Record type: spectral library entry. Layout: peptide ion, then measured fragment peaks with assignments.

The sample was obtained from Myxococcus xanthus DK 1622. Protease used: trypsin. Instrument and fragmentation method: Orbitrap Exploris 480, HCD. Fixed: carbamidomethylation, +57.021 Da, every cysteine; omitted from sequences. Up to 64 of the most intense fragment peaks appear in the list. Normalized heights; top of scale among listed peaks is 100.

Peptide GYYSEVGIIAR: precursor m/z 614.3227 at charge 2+
844.489; 100 [y8+]
529.346; 72 [y5+]
628.414; 59 [y6+]
1007.552; 45 [y9+]
757.457; 36 [y7+]
596.339; 25
630.344; 20
359.240; 17 [y3+]
501.267; 12
251.103; 11 [internal YS]
283.140; 11
472.324; 10 [y4+]
605.328; 9
384.155; 9 [b3+]
301.151; 9
761.387; 9
815.887; 9
362.133; 8 [internal YSE-H2O]
826.480; 7 [y8-H2O+]
604.835; 7
373.172; 7 [internal SEVG]
586.365; 6
339.131; 6
713.396; 6
418.268; 6
380.145; 5 [internal YSE]
865.417; 5
872.928; 5
898.438; 5
656.357; 5
495.278; 4 [y9-H2O++]
989.545; 4 [y9-H2O+]
471.185; 4 [b4+]
778.895; 4
692.854; 4
414.240; 4
419.155; 4
453.175; 4 [b4-H2O+]
493.785; 4
486.259; 4
815.420; 4
582.222; 4 [b5-H2O+]
748.371; 4
983.505; 4
756.380; 3
400.219; 3
827.470; 3 [y8-NH3+]
854.458; 3
260.197; 3
656.009; 3
1090.621; 3
878.444; 3
751.357; 3
739.438; 3
479.215; 3 [internal YSEV]
714.389; 3
565.295; 3
453.729; 3
699.338; 3
722.348; 3
750.363; 3
466.231; 3
570.314; 3
483.255; 3
Probability correct: 0.99